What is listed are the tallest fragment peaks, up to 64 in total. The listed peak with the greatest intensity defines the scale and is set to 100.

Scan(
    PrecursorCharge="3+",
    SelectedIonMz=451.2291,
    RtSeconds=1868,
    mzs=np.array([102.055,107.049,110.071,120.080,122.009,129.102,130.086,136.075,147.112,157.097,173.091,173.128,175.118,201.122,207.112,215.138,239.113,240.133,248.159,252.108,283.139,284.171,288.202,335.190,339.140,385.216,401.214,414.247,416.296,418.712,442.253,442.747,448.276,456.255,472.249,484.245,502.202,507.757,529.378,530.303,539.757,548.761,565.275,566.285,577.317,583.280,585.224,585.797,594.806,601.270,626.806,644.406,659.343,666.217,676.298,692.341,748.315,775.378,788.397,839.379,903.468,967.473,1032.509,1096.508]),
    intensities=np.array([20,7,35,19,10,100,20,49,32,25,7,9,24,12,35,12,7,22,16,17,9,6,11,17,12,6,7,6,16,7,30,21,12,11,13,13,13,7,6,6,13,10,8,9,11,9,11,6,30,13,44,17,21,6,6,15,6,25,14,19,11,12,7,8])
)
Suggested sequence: VGVEKM(ox)DELSTK [confident, 99%]
Modified residues: oxidation on M6 | Calculated mass: 1350.6701 Da | Source protein: S1 motif domain-containing protein (VC_1503, Q9KRY0) | Species: Vibrio cholerae | Neutral mass: 1350.665 Da
Fragment annotation: 147.11 -> y1 | 248.16 -> y2 | 335.19 -> y3 | 448.28 -> y4 | 577.32 -> y5 | 692.34 -> y6 | 839.38 -> y7 | 967.47 -> y8 | 484.25 -> y8^2+ | 1096.51 -> y9 | 548.76 -> y9^2+ | 626.81 -> y11^2+ | 157.10 -> b2 | 130.09 -> y1-NH3 | 775.38 -> y7-CH4SO | 539.76 -> y9-H2O^2+ | 594.81 -> y11-CH4SO^2+ | 129.10 -> a2 | 102.06 -> Imm-E

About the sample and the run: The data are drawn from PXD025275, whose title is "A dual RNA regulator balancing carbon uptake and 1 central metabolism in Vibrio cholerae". Sample from Vibrio cholerae O1 biovar El Tor str. N16961. Co-immunoprecipitation proteomics to identify proteins binding the small protein VcdP in Vibrio cholerae. Wild-type cells carrying an empty vector control or a SPA-tagged VcdP over-expression plasmid were pulled down with anti-FLAG antibody, in three replicates each. Conditions of this sample: material: cell lysate immunoprecipitate; genotype: wild type with SPA-tagged vcdP over-expression plasmid; treatment: anti-FLAG pull-down; medium: LB; time: mid-log phase. The protein sample was treated with trypsin for digestion. Mass spectrometer: Q Exactive Plus. Fragmentation method: HCD.